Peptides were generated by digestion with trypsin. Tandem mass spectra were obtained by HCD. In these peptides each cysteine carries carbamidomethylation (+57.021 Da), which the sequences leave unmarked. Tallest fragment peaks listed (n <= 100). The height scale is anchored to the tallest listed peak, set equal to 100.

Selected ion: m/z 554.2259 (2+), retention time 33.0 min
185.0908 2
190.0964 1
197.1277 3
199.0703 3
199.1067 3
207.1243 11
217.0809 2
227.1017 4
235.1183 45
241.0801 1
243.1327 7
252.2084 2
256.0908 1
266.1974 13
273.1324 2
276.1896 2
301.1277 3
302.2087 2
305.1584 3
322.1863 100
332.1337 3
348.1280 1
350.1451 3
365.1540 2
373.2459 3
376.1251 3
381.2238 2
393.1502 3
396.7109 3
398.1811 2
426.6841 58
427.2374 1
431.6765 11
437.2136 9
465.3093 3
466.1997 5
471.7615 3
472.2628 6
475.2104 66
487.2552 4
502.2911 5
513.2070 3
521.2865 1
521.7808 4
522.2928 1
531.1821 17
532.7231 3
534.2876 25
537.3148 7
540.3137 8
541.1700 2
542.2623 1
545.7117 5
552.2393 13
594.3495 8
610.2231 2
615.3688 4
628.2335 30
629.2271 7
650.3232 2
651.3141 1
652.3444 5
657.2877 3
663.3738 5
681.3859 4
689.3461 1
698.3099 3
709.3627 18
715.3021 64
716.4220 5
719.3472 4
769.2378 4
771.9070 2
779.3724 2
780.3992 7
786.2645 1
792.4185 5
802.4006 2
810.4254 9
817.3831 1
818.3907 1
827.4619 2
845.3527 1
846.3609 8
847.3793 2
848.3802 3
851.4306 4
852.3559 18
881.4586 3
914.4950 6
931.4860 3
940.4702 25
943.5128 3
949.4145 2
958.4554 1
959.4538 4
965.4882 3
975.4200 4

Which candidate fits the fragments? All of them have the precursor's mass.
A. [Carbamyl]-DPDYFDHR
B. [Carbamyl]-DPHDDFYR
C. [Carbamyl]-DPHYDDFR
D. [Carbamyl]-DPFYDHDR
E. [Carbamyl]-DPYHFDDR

Which one? C, [Carbamyl]-DPHYDDFR. b and y ion matches: 5 for A, 7 for B, 11 for C, 5 for D and 6 for E.

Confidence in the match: 99%
Peak assignments: 322.1863 = y2+, 475.2104 = y7++, 715.3021 = y5+, 426.6841 = y6++, 235.1183 = int PH, 628.2335 = int PHYDD, 852.3559 = y6+, 531.1821 = int HYDD, 552.2393 = y4+, 207.1243 = int PH-CO, 437.2136 = y3+, 545.7117 = p-NH3++, 466.1997 = y7-H2O++, 305.1584 = y2-NH3+, 513.2070 = int PHYD, 393.1502 = b3+, 301.1277 = int HY, 273.1324 = int HY-CO, 949.4145 = y7+, 365.1540 = a3+, 398.1811 = int PHY, 786.2645 = b6+, 256.0908 = b2+